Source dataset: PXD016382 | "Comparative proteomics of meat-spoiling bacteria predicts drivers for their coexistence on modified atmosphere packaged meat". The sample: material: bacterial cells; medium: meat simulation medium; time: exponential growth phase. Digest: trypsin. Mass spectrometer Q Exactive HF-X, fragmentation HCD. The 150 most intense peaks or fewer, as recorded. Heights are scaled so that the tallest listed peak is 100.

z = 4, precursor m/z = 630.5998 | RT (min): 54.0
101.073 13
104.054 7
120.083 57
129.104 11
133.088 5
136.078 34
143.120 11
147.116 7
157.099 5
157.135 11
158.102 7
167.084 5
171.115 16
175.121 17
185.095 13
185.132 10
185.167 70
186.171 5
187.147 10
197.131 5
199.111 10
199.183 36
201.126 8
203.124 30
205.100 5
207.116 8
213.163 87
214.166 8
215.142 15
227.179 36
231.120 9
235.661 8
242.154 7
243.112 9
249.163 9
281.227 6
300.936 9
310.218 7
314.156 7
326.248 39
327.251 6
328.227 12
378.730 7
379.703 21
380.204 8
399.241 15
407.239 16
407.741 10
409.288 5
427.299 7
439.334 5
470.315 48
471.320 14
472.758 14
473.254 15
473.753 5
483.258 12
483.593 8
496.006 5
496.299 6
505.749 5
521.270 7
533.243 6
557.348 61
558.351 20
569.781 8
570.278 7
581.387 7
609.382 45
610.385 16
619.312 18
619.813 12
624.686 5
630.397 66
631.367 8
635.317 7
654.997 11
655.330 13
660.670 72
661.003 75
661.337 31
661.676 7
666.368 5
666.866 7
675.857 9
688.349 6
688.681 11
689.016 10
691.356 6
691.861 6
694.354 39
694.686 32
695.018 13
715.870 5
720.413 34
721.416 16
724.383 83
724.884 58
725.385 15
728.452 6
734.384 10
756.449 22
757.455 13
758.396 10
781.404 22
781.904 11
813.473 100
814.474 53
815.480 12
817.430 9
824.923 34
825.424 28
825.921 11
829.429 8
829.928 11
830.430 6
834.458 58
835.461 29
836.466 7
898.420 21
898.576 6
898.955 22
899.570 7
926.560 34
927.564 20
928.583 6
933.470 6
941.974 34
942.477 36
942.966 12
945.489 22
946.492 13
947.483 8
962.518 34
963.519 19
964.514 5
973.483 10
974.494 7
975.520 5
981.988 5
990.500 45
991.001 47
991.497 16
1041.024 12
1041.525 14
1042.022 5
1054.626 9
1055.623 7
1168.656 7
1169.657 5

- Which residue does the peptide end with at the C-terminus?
  Arginine, R.

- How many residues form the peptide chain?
  22 residues long.

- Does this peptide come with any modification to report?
  None.

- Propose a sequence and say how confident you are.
  VLLITPSFSNPLVQHDERPNSR
Probability correct: 99%
Other possibilities: none

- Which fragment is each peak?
  * 175.121 = y1
* 473.254 = y4
* 758.396 = y6
* 379.703 = y6++
* 505.749 = y8++
* 569.781 = y9++
* 619.312 = y10++
* 675.857 = y11++
* 724.383 = y12++
* 483.258 = y12+++
* 781.404 = y13++
* 521.270 = y13+++
* 824.923 = y14++
* 941.974 = y16++
* 990.500 = y17++
* 660.670 = y17+++
* 1041.024 = y18++
* 694.354 = y18+++
* 213.163 = b2
* 326.248 = b3
* 439.334 = b4
* 715.870 = y12-NH3++
* 981.988 = y17-NH3++
* 185.167 = a2
* 310.218 = internal PLV
* 328.227 = internal LIT
* 533.243 = internal PSFSN
* 101.073 = Imm-Q
* 120.083 = Imm-F
* 186.171 = a2 M+1
* 214.166 = b2 M+1
* 327.251 = b3 M+1
* 380.204 = y6++ M+1
* 483.593 = y12+++ M+1
* 570.278 = y9++ M+1
* 619.813 = y10++ M+1
* 661.003 = y17+++ M+1
* 661.337 = y17+++ M+2
* 661.676 = y17+++ M+3
* 694.686 = y18+++ M+1
* 695.018 = y18+++ M+2
* 724.884 = y12++ M+1
* 725.385 = y12++ M+2
* 781.904 = y13++ M+1
* 825.424 = y14++ M+1
* 825.921 = y14++ M+2
* 942.477 = y16++ M+1
* 991.001 = y17++ M+1
* 991.497 = y17++ M+2
* 1041.525 = y18++ M+1
* 1042.022 = y18++ M+2
Apparently also in the isolation window: RLEPIFGIQNYSPVVR/3 at m/z 630.03, with b3 399.241, y4 470.315, y5 557.348, b5 609.382, y6 720.413, b6 756.449, b7 813.473, y7 834.458, b8 926.560, y8 962.518, b10 1168.656